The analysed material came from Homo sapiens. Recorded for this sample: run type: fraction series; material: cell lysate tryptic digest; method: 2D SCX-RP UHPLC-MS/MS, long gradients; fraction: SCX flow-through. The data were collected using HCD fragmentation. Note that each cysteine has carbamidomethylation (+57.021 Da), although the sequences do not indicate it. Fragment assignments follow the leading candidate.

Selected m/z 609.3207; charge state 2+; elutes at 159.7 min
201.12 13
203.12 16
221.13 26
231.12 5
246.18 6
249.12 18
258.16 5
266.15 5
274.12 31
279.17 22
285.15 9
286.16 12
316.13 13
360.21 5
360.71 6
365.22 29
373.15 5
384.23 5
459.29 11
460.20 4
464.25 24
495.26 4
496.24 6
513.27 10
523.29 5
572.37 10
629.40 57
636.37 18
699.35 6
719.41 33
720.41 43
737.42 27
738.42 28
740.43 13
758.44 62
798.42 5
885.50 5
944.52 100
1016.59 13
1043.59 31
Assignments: 246.18 y2+; 459.29 y4+; 572.37 y5+; 629.40 y6+; 758.44 y7+; 944.52 y8+; 1043.59 y9+; 274.12 b2+; 460.20 b3+; 740.43 y7-H2O+; 464.25 y8-NH3++; 258.16 int. VW-CO; 285.15 int. GLN; 286.16 int. VW; 316.13 int. WE; 373.15 int. WEG; 384.23 int. GLNV
Shortlist: {"(+43.01)-MVWEGLNVVK": "99%"}
Molecular formula: C55H88N14O15S
Monoisotopic mass: 1216.6274 Da
Precursor error: -0.5 ppm
Bonds covered: 7 of 9